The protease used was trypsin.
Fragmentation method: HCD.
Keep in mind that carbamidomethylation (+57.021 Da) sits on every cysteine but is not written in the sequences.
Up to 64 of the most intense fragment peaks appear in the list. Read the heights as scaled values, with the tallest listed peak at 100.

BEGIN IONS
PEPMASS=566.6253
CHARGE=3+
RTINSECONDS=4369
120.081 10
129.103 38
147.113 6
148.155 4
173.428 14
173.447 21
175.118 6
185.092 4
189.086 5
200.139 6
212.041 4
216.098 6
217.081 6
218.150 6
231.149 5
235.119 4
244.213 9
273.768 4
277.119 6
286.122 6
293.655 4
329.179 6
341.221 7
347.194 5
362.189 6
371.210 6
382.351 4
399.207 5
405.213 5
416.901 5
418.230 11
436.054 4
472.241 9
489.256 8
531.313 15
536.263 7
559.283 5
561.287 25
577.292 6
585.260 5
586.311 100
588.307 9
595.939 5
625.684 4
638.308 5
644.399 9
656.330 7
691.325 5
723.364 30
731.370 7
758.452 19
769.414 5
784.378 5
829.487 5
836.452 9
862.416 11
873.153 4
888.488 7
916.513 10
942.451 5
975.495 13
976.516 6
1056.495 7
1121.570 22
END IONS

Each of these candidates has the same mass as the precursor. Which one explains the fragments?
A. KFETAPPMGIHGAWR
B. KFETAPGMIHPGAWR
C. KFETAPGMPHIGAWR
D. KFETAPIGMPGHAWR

Pick B, KFETAPGMIHPGAWR.

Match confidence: 99%
Ion assignments: y1+ at 175.118, y4+ at 489.256, y5+ at 586.311, y5++ at 293.655, y6+ at 723.364, y6++ at 362.189, y7+ at 836.452, y10+ at 1121.570, y10++ at 561.287, b3+ at 405.213, b5+ at 577.292, b7+ at 731.370, b8+ at 862.416, b9+ at 975.495, b5-H2O+ at 559.283, b6-H2O+ at 656.330, int(HP) at 235.119, int(FE) at 277.119, int(PGM) at 286.122, int(PGMI) at 399.207, int(PGMIH) at 536.263, F immonium at 120.081